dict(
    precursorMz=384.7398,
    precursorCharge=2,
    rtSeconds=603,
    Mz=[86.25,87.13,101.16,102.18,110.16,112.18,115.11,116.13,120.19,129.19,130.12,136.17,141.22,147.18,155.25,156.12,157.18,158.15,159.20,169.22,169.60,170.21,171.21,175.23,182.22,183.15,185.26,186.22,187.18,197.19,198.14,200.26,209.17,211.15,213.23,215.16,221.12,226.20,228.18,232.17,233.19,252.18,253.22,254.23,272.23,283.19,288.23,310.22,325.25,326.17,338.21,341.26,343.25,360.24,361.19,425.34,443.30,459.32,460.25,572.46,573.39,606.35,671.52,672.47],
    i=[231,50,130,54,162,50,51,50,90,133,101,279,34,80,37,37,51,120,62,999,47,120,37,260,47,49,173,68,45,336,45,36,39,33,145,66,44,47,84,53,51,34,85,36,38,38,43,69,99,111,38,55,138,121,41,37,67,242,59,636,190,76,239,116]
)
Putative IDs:
1. PVLVQGR - very high
PTMs: none | Chemical formula: C34H61N11O9 | Monoisotopic mass: 767.4654 Da | Cleavages seen: 6 of 6 | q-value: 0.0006 | Precursor neutral mass: 767.465 Da | Order not shown by the fragments: none
Annotation:
ion	m/z
imm. L/I	86.25
y1-H2O+	157.18
y1-NH3+	158.15
a2+	169.22
y1+	175.23
b2+	197.19
y2-NH3+	215.16
y2+	232.17
b3+	310.22
y3-NH3+	343.25
y3+	360.24
y3+ M+1	361.19
y4+	459.32
y4+ M+1	460.25
y5+	572.46
y5+ M+1	573.39
y6+	671.52
y6+ M+1	672.47

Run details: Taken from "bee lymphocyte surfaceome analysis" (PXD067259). Source organism: Apis mellifera. The study maps the cell surface proteome (surfaceome) of honey bee hemocytes to catalogue proteins that mediate immune cell interactions. Hemocytes were shaved with trypsin to release surface peptides, which were analysed by shotgun proteomics alongside transcriptomics. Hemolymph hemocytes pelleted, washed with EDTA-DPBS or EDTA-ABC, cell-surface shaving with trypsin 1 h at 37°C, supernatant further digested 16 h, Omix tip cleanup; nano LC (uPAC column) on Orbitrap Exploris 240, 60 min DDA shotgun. Digested with trypsin. MS2 spectra: HCD, acquired on Orbitrap Exploris 240. Low-resolution MS/MS; allow 0.5 m/z on fragment masses.